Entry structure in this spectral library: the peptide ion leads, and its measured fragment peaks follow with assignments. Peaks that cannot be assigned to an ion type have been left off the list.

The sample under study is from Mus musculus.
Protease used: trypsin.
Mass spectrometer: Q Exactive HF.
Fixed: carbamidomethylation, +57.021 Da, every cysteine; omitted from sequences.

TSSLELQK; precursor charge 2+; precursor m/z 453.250
mz:101.071; intensity:16; annotation:Q immonium
mz:102.055; intensity:34; annotation:E immonium
mz:129.102; intensity:100; annotation:y1-H2O
mz:130.086; intensity:35; annotation:y1-NH3
mz:147.113; intensity:62; annotation:y1
mz:161.092; intensity:100; annotation:a2
mz:171.076; intensity:17; annotation:b2-H2O
mz:189.087; intensity:44; annotation:b2
mz:257.160; intensity:14; annotation:y2-H2O
mz:258.108; intensity:16; annotation:b3-H2O
mz:258.145; intensity:17; annotation:y2-NH3
mz:275.171; intensity:20; annotation:y2
mz:330.165; intensity:22; annotation:internal SLE
mz:371.191; intensity:11; annotation:b4-H2O
mz:371.228; intensity:8; annotation:y3-NH3
mz:388.255; intensity:36; annotation:y3
mz:443.249; intensity:4; annotation:internal SLEL
mz:499.287; intensity:26; annotation:y4-H2O
mz:517.299; intensity:55; annotation:y4
mz:630.382; intensity:18; annotation:y5
mz:717.413; intensity:78; annotation:y6
mz:786.434; intensity:3; annotation:y7-H2O
mz:804.445; intensity:29; annotation:y7
Certainty: 99%

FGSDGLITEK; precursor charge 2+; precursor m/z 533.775
mz:102.055; intensity:4; annotation:E immonium
mz:120.081; intensity:100; annotation:F immonium
mz:129.102; intensity:31; annotation:y1-H2O
mz:130.086; intensity:5; annotation:y1-NH3
mz:143.118; intensity:8; annotation:internal GL-CO
mz:147.113; intensity:17; annotation:y1
mz:171.113; intensity:4; annotation:internal GL
mz:177.102; intensity:4; annotation:a2
mz:205.097; intensity:22; annotation:b2
mz:276.156; intensity:5; annotation:y2
mz:377.203; intensity:16; annotation:y3
mz:490.288; intensity:6; annotation:y4
mz:660.394; intensity:12; annotation:y6
mz:775.420; intensity:3; annotation:y7
mz:862.449; intensity:16; annotation:y8
mz:919.475; intensity:22; annotation:y9
Certainty: 99%

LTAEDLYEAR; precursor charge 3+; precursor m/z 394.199
mz:136.076; intensity:100; annotation:Y immonium
mz:158.092; intensity:6; annotation:y1-NH3
mz:173.092; intensity:18; annotation:internal TA
mz:175.119; intensity:30; annotation:y1
mz:187.144; intensity:8; annotation:a2
mz:197.129; intensity:6; annotation:b2-H2O
mz:201.087; intensity:5; annotation:internal AE
mz:215.140; intensity:7; annotation:b2
mz:246.156; intensity:34; annotation:y2
mz:316.114; intensity:8; annotation:internal AED
mz:357.187; intensity:7; annotation:y3-H2O
mz:375.198; intensity:60; annotation:y3
mz:417.162; intensity:7; annotation:internal TAED
mz:530.244; intensity:5; annotation:b5
mz:538.262; intensity:41; annotation:y4
Certainty: 99%

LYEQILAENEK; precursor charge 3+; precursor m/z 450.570
mz:101.072; intensity:4; annotation:Q immonium
mz:102.055; intensity:6; annotation:E immonium
mz:129.102; intensity:17; annotation:y1-H2O
mz:130.086; intensity:13; annotation:y1-NH3
mz:136.076; intensity:42; annotation:Y immonium
mz:147.113; intensity:6; annotation:y1
mz:157.134; intensity:11; annotation:internal LA-CO
mz:185.129; intensity:12; annotation:internal LA
mz:201.086; intensity:6; annotation:internal AE
mz:226.082; intensity:4; annotation:internal EN-H2O
mz:240.098; intensity:19; annotation:internal EQ-H2O
mz:244.092; intensity:13; annotation:internal EN
mz:249.160; intensity:42; annotation:a2
mz:258.109; intensity:24; annotation:internal EQ
mz:258.145; intensity:12; annotation:y2-H2O
mz:265.118; intensity:3; annotation:internal YE-CO
mz:276.155; intensity:11; annotation:y2
mz:277.154; intensity:37; annotation:b2
mz:293.113; intensity:10; annotation:internal YE
mz:315.130; intensity:10; annotation:internal AEN
mz:353.184; intensity:4; annotation:internal EQI-H2O
mz:371.193; intensity:5; annotation:internal EQI
mz:373.171; intensity:14; annotation:y3-NH3
mz:390.199; intensity:26; annotation:y3
mz:406.197; intensity:24; annotation:b3
mz:421.172; intensity:21; annotation:internal YEQ
mz:444.172; intensity:3; annotation:internal AENE
mz:501.230; intensity:10; annotation:y4-H2O
mz:506.259; intensity:5; annotation:a4
mz:519.242; intensity:25; annotation:y4
mz:534.255; intensity:40; annotation:b4
mz:590.279; intensity:100; annotation:y5
mz:619.345; intensity:4; annotation:a5
mz:647.339; intensity:6; annotation:b5
mz:703.360; intensity:37; annotation:y6
Certainty: 99%